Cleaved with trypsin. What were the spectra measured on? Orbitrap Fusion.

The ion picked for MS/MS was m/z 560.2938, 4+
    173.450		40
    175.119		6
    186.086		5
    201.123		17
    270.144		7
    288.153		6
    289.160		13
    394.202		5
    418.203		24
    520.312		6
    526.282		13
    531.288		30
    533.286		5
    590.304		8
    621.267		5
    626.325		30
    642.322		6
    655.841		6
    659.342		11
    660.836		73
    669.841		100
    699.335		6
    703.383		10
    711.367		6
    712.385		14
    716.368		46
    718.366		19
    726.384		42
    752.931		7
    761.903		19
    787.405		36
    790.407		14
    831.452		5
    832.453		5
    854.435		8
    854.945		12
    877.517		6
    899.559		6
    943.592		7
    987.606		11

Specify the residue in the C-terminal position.
Arginine (R)

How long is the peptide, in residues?
It has 20 residues.

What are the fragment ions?
* 175.12 = y(1)
* 289.16 = y(2)
* 418.20 = y(3)
* 531.29 = y(4)
* 659.34 = y(5)
* 716.37 = y(6)
* 787.41 = y(7)
* 394.20 = y(7)²⁺
* 526.28 = b(9)²⁺
* 626.33 = b(11)²⁺
* 669.84 = b(12)²⁺
* 726.38 = b(13)²⁺
* 761.90 = b(14)²⁺
* 790.41 = b(15)²⁺
* 854.44 = b(16)²⁺
* 642.32 = y(5)-NH3
* 699.34 = y(6)-NH3
* 660.84 = b(12)-H2O²⁺
* 186.09 = GQ internal
* 201.12 = SI internal
* 854.95 = b(16)²⁺+i

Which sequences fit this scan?
  RPDRDAQLVAESIAGQLENR (confidence 99%)

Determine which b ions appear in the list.
b9, b11, b12, b13, b14, b15 and b16.

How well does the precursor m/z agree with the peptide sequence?
The m/z calculates to 560.2951, so the error is -2.3 ppm.

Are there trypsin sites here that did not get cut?
1, located after R4.